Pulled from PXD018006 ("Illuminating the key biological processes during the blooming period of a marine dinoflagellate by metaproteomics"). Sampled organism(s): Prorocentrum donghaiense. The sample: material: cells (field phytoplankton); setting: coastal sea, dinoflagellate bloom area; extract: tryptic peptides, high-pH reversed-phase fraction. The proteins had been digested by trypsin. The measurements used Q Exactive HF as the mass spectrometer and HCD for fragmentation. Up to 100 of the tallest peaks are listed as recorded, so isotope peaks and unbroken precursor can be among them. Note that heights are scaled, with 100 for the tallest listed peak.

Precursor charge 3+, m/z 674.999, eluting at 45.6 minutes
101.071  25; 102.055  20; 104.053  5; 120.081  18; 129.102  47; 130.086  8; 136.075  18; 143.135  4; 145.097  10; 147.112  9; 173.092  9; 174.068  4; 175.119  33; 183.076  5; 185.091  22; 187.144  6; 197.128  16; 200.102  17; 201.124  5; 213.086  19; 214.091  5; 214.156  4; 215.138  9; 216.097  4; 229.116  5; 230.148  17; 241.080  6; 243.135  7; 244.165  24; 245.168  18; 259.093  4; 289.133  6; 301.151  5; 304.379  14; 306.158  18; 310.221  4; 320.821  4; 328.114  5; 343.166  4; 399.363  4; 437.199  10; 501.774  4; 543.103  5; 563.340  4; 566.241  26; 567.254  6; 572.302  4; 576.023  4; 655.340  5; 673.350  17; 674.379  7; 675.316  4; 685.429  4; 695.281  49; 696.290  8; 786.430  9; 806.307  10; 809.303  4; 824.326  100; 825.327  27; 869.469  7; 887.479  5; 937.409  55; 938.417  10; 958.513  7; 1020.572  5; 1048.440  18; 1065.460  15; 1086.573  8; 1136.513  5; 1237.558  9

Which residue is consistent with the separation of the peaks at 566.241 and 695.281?
The two peaks differ by 129.040; this matches glutamate (E), residue mass 129.043.

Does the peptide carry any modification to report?
No, none to report.

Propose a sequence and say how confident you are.
TKEVNTLTAQIEEEMMR (prob. 0.99)

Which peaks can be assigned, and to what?
- 101.07: Imm-Q
- 102.06: Imm-E
- 104.05: Imm-M
- 145.10: internal-TA-CO
- 173.09: internal-TA
- 175.12: y1
- 187.14: internal-TL-CO
- 197.13: internal-TL-H2O
- 200.10: internal-AQ
- 201.12: internal-EV-CO
- 215.14: internal-TL
- 216.10: internal-NT
- 229.12: internal-EV
- 230.15: b2
- 241.08: internal-EE-H2O
- 243.14: internal-IE
- 259.09: internal-EE
- 289.13: y2-NH3
- 301.15: internal-TAQ
- 306.16: y2
- 437.20: y3
- 566.24: y4
- 572.30: b5
- 655.34: b6-H2O
- 673.35: b6
- 695.28: y5
- 696.29: y5 M+1
- 786.43: b7
- 806.31: y6-H2O
- 824.33: y6
- 825.33: y6 M+1
- 869.47: b8-H2O
- 887.48: b8
- 937.41: y7
- 938.42: y7 M+1
- 958.51: b9
- 1048.44: y8-NH3
- 1065.46: y8
- 1086.57: b10
- 1136.51: y9
- 1237.56: y10

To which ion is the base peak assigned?
The m/z 824.326 peak is y6, meaning the last 6 residues (EEEMMR), charge 1+.